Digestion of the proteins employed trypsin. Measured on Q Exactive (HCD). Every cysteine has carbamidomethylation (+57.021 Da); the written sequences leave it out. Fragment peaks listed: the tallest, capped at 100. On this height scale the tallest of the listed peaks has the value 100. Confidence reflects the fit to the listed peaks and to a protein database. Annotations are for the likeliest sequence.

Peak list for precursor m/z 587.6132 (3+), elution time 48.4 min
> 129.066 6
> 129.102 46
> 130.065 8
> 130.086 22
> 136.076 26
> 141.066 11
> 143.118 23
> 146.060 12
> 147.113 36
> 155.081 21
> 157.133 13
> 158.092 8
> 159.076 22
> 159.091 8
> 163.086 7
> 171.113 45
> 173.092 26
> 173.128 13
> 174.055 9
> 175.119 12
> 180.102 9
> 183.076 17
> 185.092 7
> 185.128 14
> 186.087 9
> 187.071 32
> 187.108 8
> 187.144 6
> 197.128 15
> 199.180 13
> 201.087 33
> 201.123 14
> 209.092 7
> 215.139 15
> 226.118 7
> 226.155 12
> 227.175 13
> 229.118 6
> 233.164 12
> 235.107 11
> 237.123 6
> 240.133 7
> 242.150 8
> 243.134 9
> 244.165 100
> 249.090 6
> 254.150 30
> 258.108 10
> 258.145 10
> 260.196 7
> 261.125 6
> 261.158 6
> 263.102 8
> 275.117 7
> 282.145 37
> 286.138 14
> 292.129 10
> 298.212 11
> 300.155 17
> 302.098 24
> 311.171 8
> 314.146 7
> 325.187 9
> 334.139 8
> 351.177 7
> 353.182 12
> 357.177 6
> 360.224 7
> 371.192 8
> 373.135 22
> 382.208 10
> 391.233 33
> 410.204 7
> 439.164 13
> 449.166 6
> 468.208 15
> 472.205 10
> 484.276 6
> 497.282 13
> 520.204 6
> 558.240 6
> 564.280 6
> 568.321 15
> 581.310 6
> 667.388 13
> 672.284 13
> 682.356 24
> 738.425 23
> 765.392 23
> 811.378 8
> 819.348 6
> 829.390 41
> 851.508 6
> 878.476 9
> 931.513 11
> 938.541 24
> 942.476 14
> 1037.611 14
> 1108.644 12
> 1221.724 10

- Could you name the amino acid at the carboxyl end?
  Lysine [K].

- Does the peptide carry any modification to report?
  Affirmative: oxidation on M10 and oxidation to kynurenine on W12.

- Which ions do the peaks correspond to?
  147.113 y1, 244.165 y2, 391.233 y3, 581.310 y4, 682.356 y5, 829.390 y6, 942.476 y7, 201.087 b2, 300.155 b3, 371.192 b4, 672.284 b7, 819.348 b8, 129.102 y1-H2O, 130.086 y1-NH3, 226.155 y2-H2O, 564.280 y4-NH3, 765.392 y6-CH4SO, 811.378 y6-H2O, 878.476 y7-CH4SO, 183.076 b2-H2O, 282.145 b3-H2O, 353.182 b4-H2O, 468.208 b5-H2O, 173.092 a2, 242.150 AVA internal, 258.108 ADA internal, 286.138 VAD internal, 302.098 DAD internal, 334.139 ADF internal, 357.177 AVAD internal, 373.135 ADAD internal, 439.164 M(ox)TW(kyn) internal, 449.166 DADF internal, 159.091 immonium W

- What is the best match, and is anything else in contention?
  1. EAVADADFIM(ox)TW(kyn)FPK 90%

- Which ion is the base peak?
  Identity of m/z 244.165: y2 - the last 2 residues (PK), charge 1+.

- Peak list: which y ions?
  y1, y2, y3, y4, y5, y6 and y7.